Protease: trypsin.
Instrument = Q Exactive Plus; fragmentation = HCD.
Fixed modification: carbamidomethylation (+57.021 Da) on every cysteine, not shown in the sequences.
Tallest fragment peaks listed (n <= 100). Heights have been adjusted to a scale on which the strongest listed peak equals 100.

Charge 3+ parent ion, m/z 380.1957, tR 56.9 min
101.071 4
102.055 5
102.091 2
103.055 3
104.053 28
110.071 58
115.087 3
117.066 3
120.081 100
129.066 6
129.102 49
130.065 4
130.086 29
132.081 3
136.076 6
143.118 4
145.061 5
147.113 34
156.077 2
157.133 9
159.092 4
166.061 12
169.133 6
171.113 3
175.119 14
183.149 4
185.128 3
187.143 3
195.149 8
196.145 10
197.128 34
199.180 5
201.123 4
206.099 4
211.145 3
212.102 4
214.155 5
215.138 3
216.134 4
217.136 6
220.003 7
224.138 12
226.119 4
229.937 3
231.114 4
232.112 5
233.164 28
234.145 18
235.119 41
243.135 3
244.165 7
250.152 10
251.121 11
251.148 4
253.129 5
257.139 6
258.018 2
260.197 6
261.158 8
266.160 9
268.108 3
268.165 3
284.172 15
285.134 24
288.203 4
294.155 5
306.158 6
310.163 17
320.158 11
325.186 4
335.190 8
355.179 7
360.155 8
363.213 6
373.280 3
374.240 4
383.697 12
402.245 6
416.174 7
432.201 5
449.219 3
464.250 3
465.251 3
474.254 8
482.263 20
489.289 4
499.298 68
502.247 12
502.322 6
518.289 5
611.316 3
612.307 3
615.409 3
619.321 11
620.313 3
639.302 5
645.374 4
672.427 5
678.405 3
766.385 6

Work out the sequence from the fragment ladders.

The neutral mass is 1137.565 Da for the 3+ precursor at m/z 380.1957.

The y ladder begins at 19.018 (water plus a proton) and is read from the C-terminus:
y1 147.113: +128.095 = K
y2 234.145: +87.032 = S
y3 335.190: +101.045 = T
y4 482.263: +147.073 = F
y5 619.321: +137.058 = H
y6 766.385: +147.064 = F
Taking the last y ion from MH+ leaves 372.19 = residues not identified by this step

These singly charged ions give only part of the sequence: {372.19}FHFTSK.

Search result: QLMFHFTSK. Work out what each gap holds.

372.19 Da is QLM, whose residues add up to 372.183.
Calculated mass 1137.564 Da; observed 1137.565 Da.

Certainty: firm, 99%
Peaks accounted for: {"y1": 147.113, "y2": 234.145, "y3": 335.190, "y4": 482.263, "y5": 619.321, "y5 2+": 310.163, "y6": 766.385, "y6 2+": 383.697, "y7 2+": 449.219, "y1-H2O": 129.102, "y1-NH3": 130.086, "y2-H2O": 216.134, "y3-H2O 2+": 159.092, "y4-H2O": 464.250, "b2-H2O": 224.138, "b3-H2O": 355.179, "b4-H2O": 502.247, "b5-H2O": 639.302, "b5-H2O 2+": 320.158, "a1": 101.071, "a2": 214.155, "internal FH-CO": 257.139, "internal FH": 285.134, "internal MFH": 416.174, "internal FHF": 432.201, "Imm-M": 104.053, "Imm-H": 110.071, "Imm-F": 120.081}